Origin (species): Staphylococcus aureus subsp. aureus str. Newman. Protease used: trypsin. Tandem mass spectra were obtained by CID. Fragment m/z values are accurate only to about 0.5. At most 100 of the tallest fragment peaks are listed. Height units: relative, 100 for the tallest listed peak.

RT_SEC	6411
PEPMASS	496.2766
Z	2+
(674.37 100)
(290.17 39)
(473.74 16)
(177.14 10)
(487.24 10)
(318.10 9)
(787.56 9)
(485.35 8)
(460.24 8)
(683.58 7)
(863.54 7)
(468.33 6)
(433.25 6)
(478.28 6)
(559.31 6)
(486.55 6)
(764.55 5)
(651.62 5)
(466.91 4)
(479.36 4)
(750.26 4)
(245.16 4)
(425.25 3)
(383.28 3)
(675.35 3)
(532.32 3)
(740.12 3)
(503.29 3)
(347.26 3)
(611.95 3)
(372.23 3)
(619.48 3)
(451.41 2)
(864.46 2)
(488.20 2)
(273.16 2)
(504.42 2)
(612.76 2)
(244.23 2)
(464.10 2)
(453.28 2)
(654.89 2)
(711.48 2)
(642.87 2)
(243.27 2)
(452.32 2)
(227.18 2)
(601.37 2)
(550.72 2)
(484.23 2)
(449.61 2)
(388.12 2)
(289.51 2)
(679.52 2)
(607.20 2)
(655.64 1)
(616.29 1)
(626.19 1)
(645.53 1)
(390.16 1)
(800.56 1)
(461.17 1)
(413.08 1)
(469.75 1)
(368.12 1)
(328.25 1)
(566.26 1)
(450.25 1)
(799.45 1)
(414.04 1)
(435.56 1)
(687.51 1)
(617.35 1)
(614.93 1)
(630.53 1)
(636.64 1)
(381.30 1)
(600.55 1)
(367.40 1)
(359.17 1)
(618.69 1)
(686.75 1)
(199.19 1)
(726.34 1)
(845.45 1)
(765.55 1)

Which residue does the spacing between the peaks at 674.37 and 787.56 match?
Gap: 113.19 | Match: leucine or isoleucine (L/I) | Residue mass: 113.08

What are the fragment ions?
[(347.26, "y3 +AEK"), (460.24, "y4 +L"), (559.31, "y5 +V"), (674.37, "y6 +D"), (787.56, "y7 +I"), (318.10, "b2 +[+57.0215]-FI"), (433.25, "b3 +D"), (532.32, "b4 +V"), (177.14, "a1"), (290.17, "a2"), (487.24, "precursor-H2O²⁺"), (461.17, "y4 isotope"), (675.35, "y6 isotope")]

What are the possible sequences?
1) [+57.0215]-FIDVLAEK	0.85
2) other	0.15